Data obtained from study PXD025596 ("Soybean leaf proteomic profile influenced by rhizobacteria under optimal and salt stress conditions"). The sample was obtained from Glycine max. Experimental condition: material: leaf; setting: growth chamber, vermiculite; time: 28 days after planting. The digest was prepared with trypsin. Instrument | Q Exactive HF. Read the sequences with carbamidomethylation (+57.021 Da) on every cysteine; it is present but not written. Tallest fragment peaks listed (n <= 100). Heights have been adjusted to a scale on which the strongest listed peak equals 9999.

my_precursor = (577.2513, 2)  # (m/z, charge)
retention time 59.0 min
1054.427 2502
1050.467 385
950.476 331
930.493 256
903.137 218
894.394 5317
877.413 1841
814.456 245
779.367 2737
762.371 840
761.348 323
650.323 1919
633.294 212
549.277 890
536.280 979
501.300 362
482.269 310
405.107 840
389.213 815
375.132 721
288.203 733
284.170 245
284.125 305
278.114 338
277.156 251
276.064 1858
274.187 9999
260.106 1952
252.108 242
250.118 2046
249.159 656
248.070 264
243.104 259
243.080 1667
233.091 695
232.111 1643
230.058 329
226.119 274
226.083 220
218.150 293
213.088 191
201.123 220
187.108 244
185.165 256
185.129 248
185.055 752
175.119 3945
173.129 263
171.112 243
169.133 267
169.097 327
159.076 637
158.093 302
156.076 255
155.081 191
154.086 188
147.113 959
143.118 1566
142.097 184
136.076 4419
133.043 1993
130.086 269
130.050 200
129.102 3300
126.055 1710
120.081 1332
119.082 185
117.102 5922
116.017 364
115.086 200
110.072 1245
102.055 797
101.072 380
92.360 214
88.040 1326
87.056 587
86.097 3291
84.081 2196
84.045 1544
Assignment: VCDENFDVR (0.99)
Calculated monoisotopic mass: 1152.4870 Da
Mass error: +0.9 ppm
Bonds covered: 8 of 8
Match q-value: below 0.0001
Measured neutral mass: 1152.488 Da
Order not fixed by the main ion series: none
Explained peaks:
ion	m/z
y2	274.19
y7	894.39
y1	175.12
y6	779.37
y8	1054.43
immonium C(cam)	133.04
b2	260.11
y5	650.32
a2	232.11
immonium E-H2O	84.05
immonium F	120.08
immonium D	88.04
y4	536.28
int CDE	405.11
y3	389.21
immonium E	102.06
b3	375.13
immonium N	87.06
y1-NH3	158.09
y5-NH3	633.29